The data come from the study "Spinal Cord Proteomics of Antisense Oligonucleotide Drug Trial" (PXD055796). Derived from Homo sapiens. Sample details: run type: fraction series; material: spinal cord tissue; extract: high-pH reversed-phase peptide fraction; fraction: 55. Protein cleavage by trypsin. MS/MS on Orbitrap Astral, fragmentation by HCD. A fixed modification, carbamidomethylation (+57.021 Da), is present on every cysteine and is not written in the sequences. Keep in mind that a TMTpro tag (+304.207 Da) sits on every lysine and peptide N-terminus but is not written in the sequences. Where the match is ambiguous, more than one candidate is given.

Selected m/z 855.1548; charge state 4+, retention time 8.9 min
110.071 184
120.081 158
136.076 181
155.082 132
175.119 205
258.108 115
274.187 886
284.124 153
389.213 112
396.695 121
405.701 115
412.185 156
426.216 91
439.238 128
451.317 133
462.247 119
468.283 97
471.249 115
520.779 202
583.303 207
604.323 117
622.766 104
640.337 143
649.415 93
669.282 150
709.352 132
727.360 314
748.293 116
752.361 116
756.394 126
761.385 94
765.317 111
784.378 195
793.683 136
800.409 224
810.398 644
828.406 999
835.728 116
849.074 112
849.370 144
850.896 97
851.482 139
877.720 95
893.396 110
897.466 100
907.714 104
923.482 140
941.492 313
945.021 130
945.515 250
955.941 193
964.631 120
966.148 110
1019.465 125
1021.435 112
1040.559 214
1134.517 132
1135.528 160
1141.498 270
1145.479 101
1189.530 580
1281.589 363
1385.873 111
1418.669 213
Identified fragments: 110.071 (immonium H) | 120.081 (immonium F) | 136.076 (immonium Y) | 155.082 (int PG) | 175.119 (y1) | 258.108 (int EQ) | 274.187 (y2) | 284.124 (int PGE) | 389.213 (y3) | 412.185 (int PGEQ) | 468.283 (b1) | 583.303 (b2) | 640.337 (b3) | 709.352 (b4-H2O) | 727.360 (b4) | 748.293 (y6-NH3) | 765.317 (y6) | 800.409 (a5) | 810.398 (b5-H2O) | 828.406 (b5) | 850.896 (precursor-NH3⁴⁺) | 893.396 (y7) | 923.482 (b6-H2O) | 941.492 (b6) | 1021.435 (y8) | 1040.559 (b7) | 1134.517 (y9) | 1135.528 (y9 M+1) | 1189.530 (y20²⁺) | 1281.589 (y10) | 1418.669 (y11)
What it could be:
#1 YDGSTIVPGEQGAEYQHFIQQCTDDVR (0.99)
Mods: only the fixed ones; Theoretical neutral mass: 3416.5904 Da; Precursor mass error: -0.1 ppm; Measured neutral mass: 3416.590 Da